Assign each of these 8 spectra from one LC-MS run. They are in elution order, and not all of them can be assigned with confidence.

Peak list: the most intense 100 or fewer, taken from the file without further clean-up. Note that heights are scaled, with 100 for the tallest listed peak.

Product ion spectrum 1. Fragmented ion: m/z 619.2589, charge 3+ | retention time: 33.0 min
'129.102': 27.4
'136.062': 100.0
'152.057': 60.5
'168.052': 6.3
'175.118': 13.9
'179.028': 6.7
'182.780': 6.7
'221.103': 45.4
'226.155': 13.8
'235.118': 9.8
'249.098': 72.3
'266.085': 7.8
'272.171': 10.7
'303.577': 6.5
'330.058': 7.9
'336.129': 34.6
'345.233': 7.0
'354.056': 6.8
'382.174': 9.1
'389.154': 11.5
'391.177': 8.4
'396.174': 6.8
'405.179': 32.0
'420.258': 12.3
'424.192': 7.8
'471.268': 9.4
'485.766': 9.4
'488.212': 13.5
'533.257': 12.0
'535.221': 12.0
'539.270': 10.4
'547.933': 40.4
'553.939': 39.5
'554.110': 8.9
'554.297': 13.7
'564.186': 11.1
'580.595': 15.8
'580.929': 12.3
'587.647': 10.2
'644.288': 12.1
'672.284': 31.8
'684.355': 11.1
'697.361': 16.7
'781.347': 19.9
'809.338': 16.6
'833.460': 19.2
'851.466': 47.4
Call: (-17.03)-QHSAQHHPS(+79.97)ITS(+79.97)LNR
Confidence: leaning, 80%
Not ruled out: (-17.03)-QHSAQHHPSIT(+79.97)S(+79.97)LNR (doubtful, 10%); (-17.03)-QHSAQHHPS(+79.97)IT(+79.97)SLNR (doubtful, 5%)
Precursor neutral mass: 1854.755 Da
Assignments for the leading candidate: 175.118 y1, 221.103 a2, 249.098 b2, 336.129 b3, 389.154 b4-H2O, 396.174 b7-H2O^2, 405.179 b7^2, 424.192 int(HSAQ), 471.268 y4-H3PO4, 488.212 b9-H3PO4^2, 535.221 b5, 644.288 a6, 672.284 b6, 781.347 a7, 809.338 b7

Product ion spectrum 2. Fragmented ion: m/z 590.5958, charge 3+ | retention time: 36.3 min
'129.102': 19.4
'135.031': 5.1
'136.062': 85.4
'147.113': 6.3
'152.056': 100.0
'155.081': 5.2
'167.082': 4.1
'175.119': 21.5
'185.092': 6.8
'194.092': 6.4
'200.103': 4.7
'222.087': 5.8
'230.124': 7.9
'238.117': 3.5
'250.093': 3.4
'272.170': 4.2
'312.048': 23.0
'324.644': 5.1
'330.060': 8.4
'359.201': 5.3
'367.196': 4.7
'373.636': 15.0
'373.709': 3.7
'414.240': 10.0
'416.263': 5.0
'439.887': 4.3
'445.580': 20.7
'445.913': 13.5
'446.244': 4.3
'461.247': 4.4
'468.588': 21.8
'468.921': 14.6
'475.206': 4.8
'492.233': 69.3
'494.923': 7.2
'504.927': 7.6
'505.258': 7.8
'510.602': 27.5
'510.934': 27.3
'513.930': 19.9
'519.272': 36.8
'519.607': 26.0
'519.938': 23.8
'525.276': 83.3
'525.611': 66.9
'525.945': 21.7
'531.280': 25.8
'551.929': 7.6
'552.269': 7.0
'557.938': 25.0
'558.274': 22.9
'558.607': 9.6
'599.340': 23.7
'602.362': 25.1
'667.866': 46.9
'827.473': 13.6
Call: S(+79.97)TS(+79.97)HDRVPQSVQIR
Confidence: tentative, 50%
Not ruled out: S(+79.97)T(+79.97)SHDRVPQSVQIR (doubtful, 35%); ST(+79.97)S(+79.97)HDRVPQSVQIR (doubtful, 10%)
Precursor neutral mass: 1768.766 Da
Assignments for the leading candidate: 175.119 y1, 373.636 b6-H3PO4^2, 414.240 y7^2, 416.263 y3, 445.580 y11^3, 445.913 y11^3 13C, 446.244 y11^3 13C2, 557.938 precursor-H3PO4^3, 558.274 precursor-H3PO4^3 13C, 558.607 precursor-H3PO4^3 13C2, 599.340 y10^2, 602.362 y5, 667.866 y11^2, 827.473 y7

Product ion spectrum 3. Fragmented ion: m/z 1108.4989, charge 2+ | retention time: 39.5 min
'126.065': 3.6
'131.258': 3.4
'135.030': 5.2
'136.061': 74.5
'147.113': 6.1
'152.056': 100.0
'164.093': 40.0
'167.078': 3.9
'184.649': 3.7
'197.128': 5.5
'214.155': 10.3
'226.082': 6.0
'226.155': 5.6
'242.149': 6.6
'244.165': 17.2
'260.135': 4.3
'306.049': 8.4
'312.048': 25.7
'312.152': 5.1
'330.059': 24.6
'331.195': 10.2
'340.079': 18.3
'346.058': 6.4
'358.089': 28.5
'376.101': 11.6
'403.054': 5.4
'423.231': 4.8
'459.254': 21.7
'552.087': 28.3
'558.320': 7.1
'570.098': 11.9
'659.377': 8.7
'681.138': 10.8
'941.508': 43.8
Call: QISSSSTGC(+57.02)LSS(+79.97)PNATVQSPK
Confidence: leaning, 65%
Not ruled out: QISSSSTGC(+57.02)LS(+79.97)SPNATVQSPK (doubtful, 15%)
Precursor neutral mass: 2214.983 Da
Assignments for the leading candidate: 147.113 y1, 214.155 a2, 226.155 y2-H2O, 242.149 b2, 244.165 y2, 312.152 b3-NH3, 331.195 y3, 459.254 y4, 558.320 y5, 659.377 y6, 941.508 y9

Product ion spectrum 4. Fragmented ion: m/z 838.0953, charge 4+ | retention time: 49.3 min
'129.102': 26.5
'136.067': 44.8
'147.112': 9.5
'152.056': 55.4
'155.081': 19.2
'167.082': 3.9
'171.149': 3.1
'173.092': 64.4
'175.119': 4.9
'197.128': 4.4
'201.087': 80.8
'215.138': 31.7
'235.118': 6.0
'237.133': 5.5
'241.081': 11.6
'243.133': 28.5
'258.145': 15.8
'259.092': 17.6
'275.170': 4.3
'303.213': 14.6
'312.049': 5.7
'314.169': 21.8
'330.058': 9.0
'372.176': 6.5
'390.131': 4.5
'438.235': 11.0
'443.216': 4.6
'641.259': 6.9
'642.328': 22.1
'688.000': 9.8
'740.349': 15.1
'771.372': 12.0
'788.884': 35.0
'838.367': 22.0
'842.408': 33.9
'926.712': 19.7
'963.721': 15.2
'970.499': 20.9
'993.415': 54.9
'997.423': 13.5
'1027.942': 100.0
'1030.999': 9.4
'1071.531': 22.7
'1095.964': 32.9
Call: AELEEMEEVHPS(+79.97)DEEEEDATKAEGFYQK
Confidence: leaning, 80%
Not ruled out: AELEEMEEVHPSDEEEEDAT(+79.97)KAEGFYQK (doubtful, 5%)
Precursor neutral mass: 3348.352 Da
Assignments for the leading candidate: 129.102 y1-H2O, 147.112 y1, 173.092 a2, 201.087 b2, 215.138 int(EL-CO), 235.118 int(HP), 237.133 int(VH), 241.081 int(EE-H2O), 243.133 int(EL), 258.145 y2-NH3, 259.092 int(EE), 275.170 y2, 314.169 b3, 372.176 int(ELE), 390.131 int(EEM), 438.235 y3, 443.216 b4, 642.328 y5, 771.372 y6, 842.408 y7, 926.712 y23^3, 970.499 y8, 1027.942 y18-H3PO4^2, 1071.531 y9

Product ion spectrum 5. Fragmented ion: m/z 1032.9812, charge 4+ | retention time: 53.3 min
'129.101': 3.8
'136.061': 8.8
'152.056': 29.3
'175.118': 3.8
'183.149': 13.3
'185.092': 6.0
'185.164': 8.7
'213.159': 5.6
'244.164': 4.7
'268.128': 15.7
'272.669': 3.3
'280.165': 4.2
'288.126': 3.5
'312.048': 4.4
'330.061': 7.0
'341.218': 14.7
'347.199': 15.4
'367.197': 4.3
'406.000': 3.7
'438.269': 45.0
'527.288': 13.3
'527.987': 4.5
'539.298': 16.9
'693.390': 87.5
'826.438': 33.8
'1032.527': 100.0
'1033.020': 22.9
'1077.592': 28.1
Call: VLPSISLS(+79.97)PGPQPPKS(+79.97)PGPHSEEEDEAEPSTVPGTPPPK
Confidence: doubtful, 20%
Not ruled out: VLPS(+79.97)ISLSPGPQPPKS(+79.97)PGPHSEEEDEAEPSTVPGTPPPK (doubtful, 5%); VLPSIS(+79.97)LSPGPQPPKS(+79.97)PGPHSEEEDEAEPSTVPGTPPPK (doubtful, 5%); VLPSISLS(+79.97)PGPQPPKSPGPHS(+79.97)EEEDEAEPSTVPGTPPPK (doubtful, 5%)
Precursor neutral mass: 4127.896 Da
Assignments for the leading candidate: 129.101 y1-H2O, 185.092 int(PS), 185.164 a2, 213.159 b2, 244.164 y2, 341.218 y3, 347.199 y7^2, 438.269 y4, 539.298 y11^2, 693.390 y7, 1077.592 y11

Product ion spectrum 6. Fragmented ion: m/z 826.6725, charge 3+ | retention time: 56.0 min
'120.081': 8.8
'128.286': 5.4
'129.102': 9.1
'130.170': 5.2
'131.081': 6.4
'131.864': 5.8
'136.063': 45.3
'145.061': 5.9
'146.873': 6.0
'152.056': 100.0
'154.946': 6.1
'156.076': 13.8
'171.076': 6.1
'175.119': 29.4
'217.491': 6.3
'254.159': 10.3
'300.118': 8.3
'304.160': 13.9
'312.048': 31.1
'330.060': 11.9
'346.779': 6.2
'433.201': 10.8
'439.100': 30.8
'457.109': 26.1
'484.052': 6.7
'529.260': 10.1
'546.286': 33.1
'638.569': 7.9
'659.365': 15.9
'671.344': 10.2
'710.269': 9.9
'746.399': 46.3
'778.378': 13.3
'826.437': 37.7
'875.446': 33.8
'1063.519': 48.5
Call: GSDEENLDS(+79.97)ETSASTESLLEER
Confidence: doubtful, 30%
Not ruled out: GSDEENLDSETS(+79.97)ASTESLLEER (doubtful, 25%); GSDEENLDSET(+79.97)SASTESLLEER (doubtful, 20%); GS(+79.97)DEENLDSETSASTESLLEER (doubtful, 15%)
Precursor neutral mass: 2476.996 Da
Assignments for the leading candidate: 145.061 b2, 175.119 y1, 304.160 y2, 433.201 y3, 529.260 y4-NH3, 546.286 y4, 659.365 y5, 746.399 y6, 875.446 y7, 1063.519 y9

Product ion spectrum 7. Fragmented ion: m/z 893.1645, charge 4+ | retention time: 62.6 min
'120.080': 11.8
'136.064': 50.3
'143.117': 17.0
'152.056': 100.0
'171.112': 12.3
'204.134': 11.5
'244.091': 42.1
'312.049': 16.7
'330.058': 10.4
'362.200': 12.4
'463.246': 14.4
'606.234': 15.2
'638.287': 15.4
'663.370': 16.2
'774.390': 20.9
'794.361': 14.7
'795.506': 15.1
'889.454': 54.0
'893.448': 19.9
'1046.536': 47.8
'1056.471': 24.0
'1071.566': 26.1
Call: GISEDSHLESLQDVGQSAAPTFMIS(+79.97)PETVTGTGK
Confidence: tentative, 60%
Precursor neutral mass: 3568.629 Da
Assignments: 120.080 immonium F, 143.117 a2, 171.112 b2, 204.134 y2, 244.091 int(QD), 362.200 y4, 463.246 y5, 663.370 y7, 774.390 y8-H2O, 889.454 y9, 1056.471 y10, 1071.566 y11-H3PO4

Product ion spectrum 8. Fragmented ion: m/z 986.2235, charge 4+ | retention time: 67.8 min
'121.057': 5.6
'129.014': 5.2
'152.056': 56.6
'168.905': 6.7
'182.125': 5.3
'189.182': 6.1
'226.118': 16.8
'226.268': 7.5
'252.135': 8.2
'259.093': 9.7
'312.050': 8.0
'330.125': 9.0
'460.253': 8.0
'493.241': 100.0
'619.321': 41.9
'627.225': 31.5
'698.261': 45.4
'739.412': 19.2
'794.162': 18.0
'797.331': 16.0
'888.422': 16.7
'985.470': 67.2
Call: (-17.03)-QQEEEAVELQPPPPAPLS(+79.97)PPPPAPTAPQPPGDPLM(+15.99)SR
Confidence: tentative, 50%
Not ruled out: (-17.03)-QQEEEAVELQPPPPAPLSPPPPAPT(+79.97)APQPPGDPLM(+15.99)SR (doubtful, 10%)
Precursor neutral mass: 3940.865 Da
Assignments for the leading candidate: 226.118 int(QP), 252.135 int(PPG), 259.093 int(EE), 460.253 int(PPPPA), 493.241 y9^2, 619.321 y5, 627.225 b5, 698.261 b6, 797.331 b7, 888.422 y8

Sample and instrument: Taxon: Homo sapiens. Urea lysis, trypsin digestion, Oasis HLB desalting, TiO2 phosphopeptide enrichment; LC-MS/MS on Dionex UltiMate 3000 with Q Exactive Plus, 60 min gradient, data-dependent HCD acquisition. Conditions of this sample: material: cancer cell line. Digestion: trypsin. Acquisition was done on Q Exactive Plus.